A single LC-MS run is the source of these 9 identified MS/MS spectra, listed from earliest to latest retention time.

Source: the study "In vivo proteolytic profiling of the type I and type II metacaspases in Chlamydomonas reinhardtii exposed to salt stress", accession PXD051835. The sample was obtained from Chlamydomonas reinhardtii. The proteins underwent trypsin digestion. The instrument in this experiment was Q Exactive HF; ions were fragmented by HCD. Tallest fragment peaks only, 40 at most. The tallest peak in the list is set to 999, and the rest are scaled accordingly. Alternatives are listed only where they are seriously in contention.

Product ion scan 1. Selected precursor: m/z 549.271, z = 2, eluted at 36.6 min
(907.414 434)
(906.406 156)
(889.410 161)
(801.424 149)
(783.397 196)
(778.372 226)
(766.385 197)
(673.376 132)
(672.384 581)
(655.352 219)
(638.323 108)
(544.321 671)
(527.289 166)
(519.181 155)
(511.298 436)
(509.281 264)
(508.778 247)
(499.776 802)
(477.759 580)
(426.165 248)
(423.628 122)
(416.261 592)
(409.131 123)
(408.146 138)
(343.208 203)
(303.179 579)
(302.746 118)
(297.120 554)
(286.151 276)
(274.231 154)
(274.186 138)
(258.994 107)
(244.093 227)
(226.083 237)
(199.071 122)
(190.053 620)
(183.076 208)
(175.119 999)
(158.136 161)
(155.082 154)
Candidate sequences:
  (pyro)-QANEQQLQR: 0.99
Explained intensity: 52%
Order not fixed by the main ion series: Q1-A2
Peak assignments:
155.082  a2
175.119  y1
183.076  b2
226.083  int(NE-H2O)
244.093  int(NE)
286.151  y2-NH3
297.120  b3
303.179  y2
408.146  b4-H2O
409.131  b4-NH3
416.261  y3
426.165  b4
527.289  y4-NH3
544.321  y4
655.352  y5-NH3
672.384  y5
801.424  y6
906.406  b8-NH3

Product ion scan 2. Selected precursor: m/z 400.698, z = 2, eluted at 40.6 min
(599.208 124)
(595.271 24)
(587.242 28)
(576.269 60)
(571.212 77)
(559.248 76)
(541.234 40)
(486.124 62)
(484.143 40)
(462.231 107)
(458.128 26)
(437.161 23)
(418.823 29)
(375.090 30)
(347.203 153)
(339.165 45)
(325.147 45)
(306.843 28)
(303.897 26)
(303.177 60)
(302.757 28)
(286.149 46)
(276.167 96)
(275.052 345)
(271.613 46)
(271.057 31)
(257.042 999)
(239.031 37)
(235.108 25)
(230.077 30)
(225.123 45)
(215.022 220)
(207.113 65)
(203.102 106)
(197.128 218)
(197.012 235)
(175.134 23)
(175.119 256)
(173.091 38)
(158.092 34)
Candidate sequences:
  (pyro)-QLNDATR: 0.99
Explained intensity: 29%
Order not fixed by the main ion series: Q1-L2
Peak assignments:
158.092  y1-NH3
175.119  y1
197.128  a2
207.113  b2-H2O
225.123  b2
276.167  y2
339.165  b3
347.203  y3
437.161  b4-NH3
462.231  y4
559.248  y5-NH3
576.269  y5

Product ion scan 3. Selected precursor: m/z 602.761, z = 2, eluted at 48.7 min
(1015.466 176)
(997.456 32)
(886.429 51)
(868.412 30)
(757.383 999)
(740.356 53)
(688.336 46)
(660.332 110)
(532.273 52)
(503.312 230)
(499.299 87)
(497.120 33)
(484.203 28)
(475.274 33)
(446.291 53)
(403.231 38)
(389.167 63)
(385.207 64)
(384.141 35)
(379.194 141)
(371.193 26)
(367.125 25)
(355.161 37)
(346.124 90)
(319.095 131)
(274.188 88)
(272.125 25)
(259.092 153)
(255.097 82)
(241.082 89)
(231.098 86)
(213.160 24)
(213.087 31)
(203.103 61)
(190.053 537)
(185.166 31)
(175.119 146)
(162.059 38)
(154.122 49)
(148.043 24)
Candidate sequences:
  (ac)-M(ox)EEPGAEEVR: 0.99
Explained intensity: 76%
Order not fixed by the main ion series: G5-A6
Peak assignments:
162.059  a1
175.119  y1
190.053  b1
231.098  int(EE-CO)
241.082  int(EE-H2O)
255.097  b2-CH4SO
259.092  int(EE)
274.188  y2
319.095  b2
355.161  int(EPGA)
379.194  y7²⁺
384.141  b3-CH4SO
403.231  y3
484.203  int(PGAEE)
532.273  y4
660.332  y6
740.356  y7-NH3
757.383  y7
868.412  y8-H2O
886.429  y8
997.456  y9-H2O
1015.466  y9

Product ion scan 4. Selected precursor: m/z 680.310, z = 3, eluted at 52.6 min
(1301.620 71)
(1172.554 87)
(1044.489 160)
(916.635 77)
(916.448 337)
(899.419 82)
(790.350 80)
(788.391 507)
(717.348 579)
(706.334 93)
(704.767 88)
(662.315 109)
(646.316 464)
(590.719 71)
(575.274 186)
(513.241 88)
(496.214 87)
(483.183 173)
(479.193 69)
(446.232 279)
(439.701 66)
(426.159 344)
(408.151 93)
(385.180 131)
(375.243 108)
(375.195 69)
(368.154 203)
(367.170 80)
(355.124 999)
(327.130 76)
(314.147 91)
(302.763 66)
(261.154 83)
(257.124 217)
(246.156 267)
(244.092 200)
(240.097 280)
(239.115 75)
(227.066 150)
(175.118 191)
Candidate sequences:
  (pyro)-QDQAGQQQQQQAAAEAEAR: 0.99
Explained intensity: 78%
Order not fixed by the main ion series: Q1-D2
Peak assignments:
175.118  y1
227.066  b2
244.092  int(DQ)
246.156  y2
257.124  int(QQ)
314.147  int(GQQ)
327.130  a3
355.124  b3
375.195  y3
385.180  int(QQQ)
408.151  b4-H2O
426.159  b4
446.232  y4
483.183  b5
513.241  int(QQQQ)
575.274  y5
646.316  y6
706.334  y13-NH3²⁺
717.348  y7
788.391  y8
899.419  y9-NH3
916.448  y9
1044.489  y10
1172.554  y11

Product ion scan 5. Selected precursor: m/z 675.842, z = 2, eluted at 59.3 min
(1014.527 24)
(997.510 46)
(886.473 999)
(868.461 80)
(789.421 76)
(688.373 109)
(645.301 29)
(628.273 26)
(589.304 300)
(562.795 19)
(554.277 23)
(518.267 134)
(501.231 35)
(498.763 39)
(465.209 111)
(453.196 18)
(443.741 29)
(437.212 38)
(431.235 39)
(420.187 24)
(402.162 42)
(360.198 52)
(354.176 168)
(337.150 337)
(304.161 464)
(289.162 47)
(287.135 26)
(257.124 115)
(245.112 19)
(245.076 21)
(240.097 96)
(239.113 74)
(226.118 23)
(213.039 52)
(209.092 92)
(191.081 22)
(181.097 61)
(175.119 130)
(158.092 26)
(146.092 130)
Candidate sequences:
  (pyro)-QPQQPTVASAAGGR: 0.99
Explained intensity: 76%
Order not fixed by the main ion series: Q1-P2
Peak assignments:
158.092  y1-NH3
175.119  y1
181.097  a2
191.081  b2-H2O
209.092  b2
226.118  int(PQ)
257.124  int(QQ)
287.135  int(SAAG)
289.162  y3
337.150  b3
354.176  int(PQQ)
360.198  y4
431.235  y5
437.212  a4
443.741  y10²⁺
465.209  b4
498.763  y11-H2O²⁺
518.267  y6
562.795  y12-H2O²⁺
589.304  y7
645.301  b6-H2O
688.373  y8
789.421  y9
868.461  y10-H2O
886.473  y10
997.510  y11-NH3
1014.527  y11

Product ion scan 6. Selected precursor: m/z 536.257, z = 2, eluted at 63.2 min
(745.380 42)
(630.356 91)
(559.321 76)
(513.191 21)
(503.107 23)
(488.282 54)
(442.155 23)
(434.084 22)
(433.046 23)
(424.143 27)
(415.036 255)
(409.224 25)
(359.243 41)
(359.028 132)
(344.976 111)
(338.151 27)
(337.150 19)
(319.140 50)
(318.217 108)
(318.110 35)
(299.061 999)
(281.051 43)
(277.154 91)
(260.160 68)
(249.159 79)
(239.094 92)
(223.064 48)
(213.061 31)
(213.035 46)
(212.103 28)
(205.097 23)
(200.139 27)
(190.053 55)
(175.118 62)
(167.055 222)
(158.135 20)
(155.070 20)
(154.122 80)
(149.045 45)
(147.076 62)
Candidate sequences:
  (pyro)-QGASDAAELAR: 0.90
Explained intensity: 14%
Order not fixed by the main ion series: Q1-S4, L9-A10
Peak assignments:
175.118  y1
212.103  a3
359.243  y3
424.143  b5-H2O
442.155  b5
488.282  y4
513.191  b6
559.321  y5
630.356  y6
745.380  y7

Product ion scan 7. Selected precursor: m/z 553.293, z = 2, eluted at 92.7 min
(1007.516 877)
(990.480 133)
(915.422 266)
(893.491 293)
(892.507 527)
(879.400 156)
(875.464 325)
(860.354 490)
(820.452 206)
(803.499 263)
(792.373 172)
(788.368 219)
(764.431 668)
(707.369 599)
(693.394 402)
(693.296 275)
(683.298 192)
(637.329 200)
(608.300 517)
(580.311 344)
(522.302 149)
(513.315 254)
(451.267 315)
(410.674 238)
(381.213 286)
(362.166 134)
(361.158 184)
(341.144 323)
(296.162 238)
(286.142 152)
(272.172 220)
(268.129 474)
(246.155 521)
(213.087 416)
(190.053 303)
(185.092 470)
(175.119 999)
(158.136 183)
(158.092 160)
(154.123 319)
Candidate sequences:
  (ac)-AATLVSTASSR: 0.99
Explained intensity: 29%
Order not fixed by the main ion series: A1-A2, S6-S10
Peak assignments:
158.092  y1-NH3
175.119  y1
185.092  b2
268.129  b3-H2O
286.142  b3
381.213  b4-H2O
608.300  y6
707.369  y7
820.452  y8

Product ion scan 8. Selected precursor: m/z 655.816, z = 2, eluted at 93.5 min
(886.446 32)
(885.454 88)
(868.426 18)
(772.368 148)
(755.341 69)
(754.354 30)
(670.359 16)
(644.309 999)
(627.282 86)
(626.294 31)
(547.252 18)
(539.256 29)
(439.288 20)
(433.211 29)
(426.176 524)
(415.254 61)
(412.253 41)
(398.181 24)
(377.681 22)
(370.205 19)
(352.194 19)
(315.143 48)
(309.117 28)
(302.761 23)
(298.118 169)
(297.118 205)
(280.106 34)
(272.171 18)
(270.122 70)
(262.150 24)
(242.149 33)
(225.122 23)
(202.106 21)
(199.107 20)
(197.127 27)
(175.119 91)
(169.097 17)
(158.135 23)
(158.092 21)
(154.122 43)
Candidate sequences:
  (pyro)-QWQLQPNGNSR: 0.99
Explained intensity: 80%
Order not fixed by the main ion series: Q1-W2, G8-N9
Peak assignments:
158.092  y1-NH3
175.119  y1
242.149  int(QL)
262.150  y2
270.122  a2
280.106  b2-H2O
298.118  b2
315.143  int(WQ)
370.205  int(QLQ)
377.681  y7-H2O²⁺
398.181  a3
426.176  b3
433.211  y4
539.256  b4
547.252  y5
626.294  y6-H2O
627.282  y6-NH3
644.309  y6
754.354  y7-H2O
755.341  y7-NH3
772.368  y7
868.426  y8-NH3
885.454  y8

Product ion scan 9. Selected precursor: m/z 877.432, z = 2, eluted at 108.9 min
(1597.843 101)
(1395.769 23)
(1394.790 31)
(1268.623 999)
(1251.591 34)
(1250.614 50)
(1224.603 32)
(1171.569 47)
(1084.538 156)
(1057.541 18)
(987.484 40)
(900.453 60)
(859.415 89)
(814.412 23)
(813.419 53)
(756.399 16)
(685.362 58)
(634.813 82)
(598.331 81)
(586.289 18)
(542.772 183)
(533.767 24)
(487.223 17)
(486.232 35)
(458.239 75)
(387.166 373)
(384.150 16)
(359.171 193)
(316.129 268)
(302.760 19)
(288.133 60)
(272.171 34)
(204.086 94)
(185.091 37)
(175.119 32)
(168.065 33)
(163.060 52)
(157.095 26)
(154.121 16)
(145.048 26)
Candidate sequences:
  (pyro)-QGFAVPSPSSGASPAGTPR: 0.99
Explained intensity: 84%
Order not fixed by the main ion series: Q1-F3, P14-T17
Peak assignments:
157.095  int(PS-CO)
175.119  y1
185.091  int(PS)
272.171  y2
288.133  a3
316.129  b3
359.171  a4
387.166  b4
458.239  a5
486.232  b5
533.767  y12-H2O²⁺
542.772  y12²⁺
586.289  y13²⁺
598.331  y6
634.813  y14²⁺
685.362  y7
756.399  y8
813.419  y9
900.453  y10
987.484  y11
1084.538  y12
1171.569  y13
1250.614  y14-H2O
1251.591  y14-NH3
1268.623  y14